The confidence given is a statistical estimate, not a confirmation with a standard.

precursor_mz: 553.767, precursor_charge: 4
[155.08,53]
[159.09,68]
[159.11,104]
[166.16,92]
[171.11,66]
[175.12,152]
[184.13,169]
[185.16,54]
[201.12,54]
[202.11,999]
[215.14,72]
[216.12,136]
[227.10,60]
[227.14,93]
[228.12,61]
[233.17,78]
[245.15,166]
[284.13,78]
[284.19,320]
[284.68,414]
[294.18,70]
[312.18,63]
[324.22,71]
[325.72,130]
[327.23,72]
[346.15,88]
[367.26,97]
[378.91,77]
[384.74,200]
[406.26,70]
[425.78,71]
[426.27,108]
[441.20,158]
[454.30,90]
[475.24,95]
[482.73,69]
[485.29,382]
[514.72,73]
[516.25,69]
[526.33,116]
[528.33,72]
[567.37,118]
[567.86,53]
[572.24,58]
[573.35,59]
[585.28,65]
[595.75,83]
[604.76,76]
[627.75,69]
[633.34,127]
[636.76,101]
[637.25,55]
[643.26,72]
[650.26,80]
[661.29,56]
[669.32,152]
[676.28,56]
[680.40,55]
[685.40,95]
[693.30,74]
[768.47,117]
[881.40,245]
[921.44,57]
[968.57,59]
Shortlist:
1) LGLLGPEFLEDM[Oxidation]PDGHYHR | 0.99
Elemental formula: C99H146N26O30S
Calculated monoisotopic mass: 2211.0419 Da
Share of listed intensity explained: 21%
Bonds covered: 12 of 18
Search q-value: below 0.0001
Organism: Ectocarpus siliculosus
Measured neutral mass: 2211.039 Da
Order not fixed by the main ion series: L1-G2, L3-G5, P6-E7, P13-D14, G15-H16
Peak labels: b(2) at 171.11, y(1) at 175.12, y(2) at 312.18, y(7)(2+) at 441.20, b(5) at 454.30, y(3) at 475.24, y(8)-CH4SO(2+) at 482.73, y(8)(2+) at 514.72, y(9)(2+) at 572.24, y(10)-CH4SO(2+) at 604.76, y(10)-H2O(2+) at 627.75, y(10)(2+) at 636.76, y(5) at 669.32, b(7) at 680.40, y(11)(2+) at 693.30, y(7) at 881.40

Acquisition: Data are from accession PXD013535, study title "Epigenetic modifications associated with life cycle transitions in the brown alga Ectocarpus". Organism(s): Ectocarpus siliculosus. Histones acid-extracted from isolated nuclei, TCA-precipitated, separated on 14% SDS-PAGE; bands excised and digested with trypsin/LysC (or chymotrypsin, ArgC, elastase); nanoLC-MS/MS on Q Exactive HF-X or TripleTOF 6600, Mascot search. Sample details: strain: Ec32; material: histones from isolated nuclei; extract: acid-extracted histones, SDS-PAGE gel band, protease digest. Protease used: trypsin. How were the spectra acquired? On Q Exactive HF-X, using HCD.